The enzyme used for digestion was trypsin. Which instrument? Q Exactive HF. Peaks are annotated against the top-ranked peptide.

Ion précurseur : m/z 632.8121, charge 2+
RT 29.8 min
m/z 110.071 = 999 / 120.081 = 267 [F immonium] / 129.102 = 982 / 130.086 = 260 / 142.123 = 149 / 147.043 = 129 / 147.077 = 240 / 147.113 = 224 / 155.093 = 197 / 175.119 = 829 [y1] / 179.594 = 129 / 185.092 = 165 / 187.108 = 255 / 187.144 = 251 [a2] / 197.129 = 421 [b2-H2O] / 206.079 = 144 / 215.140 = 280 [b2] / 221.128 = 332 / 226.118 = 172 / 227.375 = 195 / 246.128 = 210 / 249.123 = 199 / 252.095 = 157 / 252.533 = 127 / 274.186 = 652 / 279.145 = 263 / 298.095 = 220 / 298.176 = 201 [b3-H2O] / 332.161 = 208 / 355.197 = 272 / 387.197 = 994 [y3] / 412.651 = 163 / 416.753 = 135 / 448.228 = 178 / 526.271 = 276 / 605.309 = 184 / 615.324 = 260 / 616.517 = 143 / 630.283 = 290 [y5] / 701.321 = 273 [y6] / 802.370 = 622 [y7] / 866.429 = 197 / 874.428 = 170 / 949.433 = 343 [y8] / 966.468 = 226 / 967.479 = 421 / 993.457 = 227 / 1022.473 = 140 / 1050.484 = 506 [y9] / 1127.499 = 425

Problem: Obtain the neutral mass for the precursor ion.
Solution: Neutral mass = 2 × (m/z − 1.00728) = 1263.610 Da.

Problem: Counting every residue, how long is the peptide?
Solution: The peptide has 11 residues.

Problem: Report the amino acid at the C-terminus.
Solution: R, that is, arginine.

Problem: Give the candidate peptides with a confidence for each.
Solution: LTTFTAQDPDR
Chance of being right: 99%
Next best: nothing close

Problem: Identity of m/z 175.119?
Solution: The signal at m/z 175.119 corresponds to y1, namely the last residue (R), charge 1+.